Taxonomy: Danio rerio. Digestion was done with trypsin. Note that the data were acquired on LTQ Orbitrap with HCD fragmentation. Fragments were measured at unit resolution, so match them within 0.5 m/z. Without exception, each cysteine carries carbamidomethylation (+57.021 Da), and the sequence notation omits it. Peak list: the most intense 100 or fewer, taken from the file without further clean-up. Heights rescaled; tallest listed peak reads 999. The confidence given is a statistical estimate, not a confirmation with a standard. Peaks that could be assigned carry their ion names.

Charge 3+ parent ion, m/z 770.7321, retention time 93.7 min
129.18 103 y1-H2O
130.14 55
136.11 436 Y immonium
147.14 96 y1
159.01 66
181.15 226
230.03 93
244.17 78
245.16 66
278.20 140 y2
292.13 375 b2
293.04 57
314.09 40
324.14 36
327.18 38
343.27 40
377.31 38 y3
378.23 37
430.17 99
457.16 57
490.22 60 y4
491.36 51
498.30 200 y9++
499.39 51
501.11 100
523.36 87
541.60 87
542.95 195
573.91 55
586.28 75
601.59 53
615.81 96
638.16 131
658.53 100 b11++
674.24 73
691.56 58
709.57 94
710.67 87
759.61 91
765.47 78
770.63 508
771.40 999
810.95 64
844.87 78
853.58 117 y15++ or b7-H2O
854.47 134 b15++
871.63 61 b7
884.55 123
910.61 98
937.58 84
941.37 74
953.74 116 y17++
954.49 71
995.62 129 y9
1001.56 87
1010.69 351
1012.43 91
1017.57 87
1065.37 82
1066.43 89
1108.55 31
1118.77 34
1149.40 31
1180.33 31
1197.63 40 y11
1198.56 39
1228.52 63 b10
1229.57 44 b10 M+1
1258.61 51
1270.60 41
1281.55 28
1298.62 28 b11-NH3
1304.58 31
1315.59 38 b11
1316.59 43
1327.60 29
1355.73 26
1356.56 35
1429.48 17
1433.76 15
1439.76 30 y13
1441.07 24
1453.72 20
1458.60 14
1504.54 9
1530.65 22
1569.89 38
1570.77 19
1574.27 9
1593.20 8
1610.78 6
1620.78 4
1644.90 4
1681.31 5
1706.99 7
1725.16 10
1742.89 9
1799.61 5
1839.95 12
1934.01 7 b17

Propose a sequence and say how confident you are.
{"YQLSIHELEDSPTGHLLVMK": 0.99}

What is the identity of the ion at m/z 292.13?
Peak m/z 292.13 -> b2: the first 2 residues (YQ), charge 1+.